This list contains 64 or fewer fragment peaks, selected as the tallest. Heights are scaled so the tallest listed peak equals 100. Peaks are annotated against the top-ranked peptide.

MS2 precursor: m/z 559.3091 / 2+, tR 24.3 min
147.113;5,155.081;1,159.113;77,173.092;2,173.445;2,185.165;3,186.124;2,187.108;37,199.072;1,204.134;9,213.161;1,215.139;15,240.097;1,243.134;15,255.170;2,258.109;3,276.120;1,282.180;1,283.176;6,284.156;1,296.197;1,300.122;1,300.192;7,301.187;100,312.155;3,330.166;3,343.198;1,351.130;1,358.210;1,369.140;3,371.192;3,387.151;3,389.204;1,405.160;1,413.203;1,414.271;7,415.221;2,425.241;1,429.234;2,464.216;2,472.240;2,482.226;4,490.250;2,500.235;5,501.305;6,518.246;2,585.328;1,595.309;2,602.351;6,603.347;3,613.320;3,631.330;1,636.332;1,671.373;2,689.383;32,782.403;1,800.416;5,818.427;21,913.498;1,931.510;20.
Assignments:
147.113 y1 +K
204.134 y2 +G
301.187 y3 +P
414.271 y4 +L
501.305 y5 +S
602.351 y6 +T
689.383 y7 +S
818.427 y8 +E
931.510 y9 +L
187.108 b2 +SV
300.192 b3 +L
429.234 b4 +E
186.124 y2-18
283.176 y3-18
585.328 y6-17
671.373 y7-18
800.416 y8-18
913.498 y9-18
282.180 b3-18
159.113 a2
155.081 int(PG)
185.165 int(VL-28)
213.161 int(VL)
215.139 int(LE-28)
243.134 int(LE)
258.109 int(STS-18)
276.120 int(STS)
312.155 int(LES-18)
330.166 int(LES)
389.204 int(STSL)
405.160 int(ESTS)
Rank 1: SVLESTSLPGK (prob. 0.99)
Formula: C48H84N12O18; Monoisotopic mass: 1116.6027 Da; Matched intensity: 88%; Bond coverage: 9 of 10; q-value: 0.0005; Protein: DNA gyrase subunit B (gyrB, Q18C89); Precursor neutral mass: 1116.604 Da

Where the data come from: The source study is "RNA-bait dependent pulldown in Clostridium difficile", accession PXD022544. The sample was prepared from Clostridioides difficile 630. Bait RNAs coupled to adaptor-biotin streptavidin Dynabeads M-270; lysate applied, washed, eluted with LDS sample buffer; LC-MS/MS on Orbitrap Fusion. Sample details: strain: 630; material: cell lysate; extract: RNA-bait pull-down eluate (streptavidin beads). The peptides result from digestion with trypsin. The peptide ions were fragmented by HCD; the mass spectrometer was Orbitrap Fusion.